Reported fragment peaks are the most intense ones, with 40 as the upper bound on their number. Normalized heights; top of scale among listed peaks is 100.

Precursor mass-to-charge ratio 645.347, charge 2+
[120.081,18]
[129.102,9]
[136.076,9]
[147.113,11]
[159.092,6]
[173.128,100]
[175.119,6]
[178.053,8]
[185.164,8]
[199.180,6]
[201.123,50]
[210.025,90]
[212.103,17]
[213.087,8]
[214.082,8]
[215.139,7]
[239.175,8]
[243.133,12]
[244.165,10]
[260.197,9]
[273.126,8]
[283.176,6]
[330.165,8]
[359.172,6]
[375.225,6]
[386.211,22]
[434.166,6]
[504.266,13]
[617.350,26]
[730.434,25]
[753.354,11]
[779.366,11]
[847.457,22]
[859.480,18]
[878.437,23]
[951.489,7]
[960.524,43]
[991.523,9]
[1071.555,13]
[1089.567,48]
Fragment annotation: 147.113 y1+ +K, 260.197 y2+ +L, 375.225 y3+ +S[+27.9949], 504.266 y4+ +E, 617.350 y5+ +L, 730.434 y6+ +I, 859.480 y7+ +E, 960.524 y8+ +T, 1089.567 y9+ +E, 201.123 b2+ +SL, 330.165 b3+ +E, 129.102 y1-H2O+, 1071.555 y9-H2O+, 173.128 a2+, 215.139 int LE-CO, 243.133 int LE
Proposed sequence: SLETEILES[+27.9949]LK - highly likely
Modified residues: formylation on S9
Formula: C56H96N12O22
Protein match: Nestin (NES, P48681)
Location: 820-830
Taxon: Homo sapiens
Observed mass: 1288.679 Da
Order not shown by the fragments: S1-L2

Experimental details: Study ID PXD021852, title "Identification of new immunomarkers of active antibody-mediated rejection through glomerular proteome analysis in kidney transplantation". Organism of origin: Homo sapiens. The sample: material: laser-microdissected glomeruli from FFPE kidney allograft biopsy. Enzymatic digestion was performed using trypsin. Acquisition instrument: Orbitrap Fusion Lumos.